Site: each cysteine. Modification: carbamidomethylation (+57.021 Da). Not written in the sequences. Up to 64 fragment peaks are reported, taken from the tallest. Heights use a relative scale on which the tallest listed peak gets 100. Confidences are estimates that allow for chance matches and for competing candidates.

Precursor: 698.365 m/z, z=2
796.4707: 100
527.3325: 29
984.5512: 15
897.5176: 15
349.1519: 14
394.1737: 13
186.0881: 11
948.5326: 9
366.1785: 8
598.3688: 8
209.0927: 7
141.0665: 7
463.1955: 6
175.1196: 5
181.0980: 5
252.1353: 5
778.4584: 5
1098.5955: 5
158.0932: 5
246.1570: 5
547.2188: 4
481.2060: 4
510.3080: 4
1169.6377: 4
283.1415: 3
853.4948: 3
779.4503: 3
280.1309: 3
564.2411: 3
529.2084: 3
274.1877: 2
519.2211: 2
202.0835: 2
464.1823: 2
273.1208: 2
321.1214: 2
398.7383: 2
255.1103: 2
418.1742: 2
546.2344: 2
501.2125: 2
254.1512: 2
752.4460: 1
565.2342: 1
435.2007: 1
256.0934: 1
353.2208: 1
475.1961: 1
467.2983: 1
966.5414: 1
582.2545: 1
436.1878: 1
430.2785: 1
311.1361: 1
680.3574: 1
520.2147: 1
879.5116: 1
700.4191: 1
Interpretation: EPANSTPTAPGVVR (confidence 0.99)
Calculated monoisotopic mass: 1394.7154 Da | Matched intensity: 73% | Cleavages seen: 10 of 13 | Organism: Homo sapiens
Fragment assignments: y1-NH3 = 158.09, y1 = 175.12, int AN = 186.09, int NS = 202.08, b2-H2O = 209.09, int PGV = 254.15, int ANS-H2O = 255.11, int ANS = 273.12, y2 = 274.19, b3-H2O = 280.13, int PAN = 283.14, int PGVV = 353.22, b4-H2O = 394.17, y8^2+ = 398.74, y4 = 430.28, b5-H2O = 481.21, y5-NH3 = 510.31, y5 = 527.33, b6-H2O = 582.25, y6 = 598.37, y8-H2O = 778.46, y8-NH3 = 779.45, y8 = 796.47, y9-H2O = 879.51, y9 = 897.52, y10-H2O = 966.54, y10 = 984.55, y11 = 1098.60, y12 = 1169.64

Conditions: The sample originates from Homo sapiens. How were the ions fragmented? By HCD.